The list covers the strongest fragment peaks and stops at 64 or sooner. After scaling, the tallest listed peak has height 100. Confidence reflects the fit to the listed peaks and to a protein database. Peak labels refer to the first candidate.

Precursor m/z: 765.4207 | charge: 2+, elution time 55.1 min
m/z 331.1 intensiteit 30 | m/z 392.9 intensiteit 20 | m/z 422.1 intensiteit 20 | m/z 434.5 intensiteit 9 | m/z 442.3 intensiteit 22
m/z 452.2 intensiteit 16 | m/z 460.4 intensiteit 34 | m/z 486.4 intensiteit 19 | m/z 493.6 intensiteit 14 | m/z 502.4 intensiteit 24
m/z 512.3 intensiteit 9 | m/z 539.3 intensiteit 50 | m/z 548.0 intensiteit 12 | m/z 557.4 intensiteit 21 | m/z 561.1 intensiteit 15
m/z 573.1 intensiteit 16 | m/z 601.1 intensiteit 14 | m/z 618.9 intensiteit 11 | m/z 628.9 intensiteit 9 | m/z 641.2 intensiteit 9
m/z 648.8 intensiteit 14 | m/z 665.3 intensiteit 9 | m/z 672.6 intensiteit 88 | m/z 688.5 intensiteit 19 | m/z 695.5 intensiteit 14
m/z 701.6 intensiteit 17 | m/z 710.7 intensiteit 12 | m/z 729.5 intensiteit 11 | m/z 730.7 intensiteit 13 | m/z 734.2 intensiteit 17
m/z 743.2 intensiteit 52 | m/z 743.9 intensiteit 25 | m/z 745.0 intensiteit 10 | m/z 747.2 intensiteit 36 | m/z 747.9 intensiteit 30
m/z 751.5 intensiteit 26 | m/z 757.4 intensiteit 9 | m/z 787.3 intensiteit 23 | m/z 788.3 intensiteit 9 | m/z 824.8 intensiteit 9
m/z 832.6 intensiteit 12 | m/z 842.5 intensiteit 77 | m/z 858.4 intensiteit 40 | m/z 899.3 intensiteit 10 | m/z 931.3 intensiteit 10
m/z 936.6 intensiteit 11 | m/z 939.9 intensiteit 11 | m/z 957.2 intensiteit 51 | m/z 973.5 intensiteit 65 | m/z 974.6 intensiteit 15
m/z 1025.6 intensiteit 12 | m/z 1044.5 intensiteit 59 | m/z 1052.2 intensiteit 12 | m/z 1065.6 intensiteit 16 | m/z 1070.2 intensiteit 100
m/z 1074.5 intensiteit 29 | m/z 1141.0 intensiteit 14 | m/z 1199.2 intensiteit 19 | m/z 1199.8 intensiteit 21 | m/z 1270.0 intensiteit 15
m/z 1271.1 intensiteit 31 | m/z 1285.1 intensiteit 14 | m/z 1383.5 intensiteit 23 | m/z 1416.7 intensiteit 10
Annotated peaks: 672.6 y6 or y13++ | 842.5 y8 | 973.5 y9 | 1044.5 y10 | 743.2 y7 | 539.3 b6-H2O | 858.4 b9 | 460.4 y4 | 331.1 y3 | 1383.5 b14 | 787.3 b8 | 442.3 y4-H2O | 557.4 b6 | 486.4 b5 | 573.1 y5 | 974.6 y9 13C | 788.3 b8 13C
Putative peptide: GEGELAMVAVLEAIK [50%]; GEGELAMVAVLEALK [50%]
The sequence fits with Ile and with Leu.

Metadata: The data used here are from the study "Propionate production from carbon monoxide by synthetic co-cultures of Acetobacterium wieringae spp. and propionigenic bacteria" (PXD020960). Organisms in this study: Acetobacterium wieringae and Anaerotignum neopropionicum DSM 3847. For digestion, trypsin was used. Instrument used: LTQ Orbitrap. Fragmentation used: CID. MS2 resolution: low (0.5 m/z tolerance).